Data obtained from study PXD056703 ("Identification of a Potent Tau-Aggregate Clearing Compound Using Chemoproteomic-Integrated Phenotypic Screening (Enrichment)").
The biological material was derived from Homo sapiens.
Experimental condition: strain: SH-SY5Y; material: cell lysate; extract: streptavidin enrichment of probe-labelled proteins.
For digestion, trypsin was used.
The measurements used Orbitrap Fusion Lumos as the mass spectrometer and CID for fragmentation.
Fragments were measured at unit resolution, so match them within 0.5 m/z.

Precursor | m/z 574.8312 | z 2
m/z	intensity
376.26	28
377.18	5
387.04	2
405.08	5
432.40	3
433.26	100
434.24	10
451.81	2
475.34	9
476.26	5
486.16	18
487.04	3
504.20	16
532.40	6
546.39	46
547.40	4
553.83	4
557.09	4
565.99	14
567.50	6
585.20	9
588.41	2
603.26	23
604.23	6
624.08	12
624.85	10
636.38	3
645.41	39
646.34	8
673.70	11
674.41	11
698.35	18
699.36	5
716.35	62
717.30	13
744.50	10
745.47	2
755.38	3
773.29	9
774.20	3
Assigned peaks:
376.26 y1
433.26 y2
546.39 y3
645.41 y4
744.50 y5
451.81 y7^2
405.08 b4
504.20 b5
603.26 b6
716.35 b7
773.29 b8
387.04 b4-H2O
486.16 b5-H2O
585.20 b6-H2O
698.35 b7-H2O
755.38 b8-H2O
565.99 parent-H2O^2
434.24 y2 M+1
487.04 b5-H2O M+1
547.40 y3 M+1
604.23 b6 M+1
646.34 y4 M+1
699.36 b7-H2O M+1
717.30 b7 M+1
774.20 b8 M+1
Shortlist:
  DMGTVVLGK[TMT6plex] (99%)
Modifications: a TMT 6/10/11-plex tag on K9
Error: +0.4 ppm
Residues whose order the peaks leave open: D1-M2, G3-T4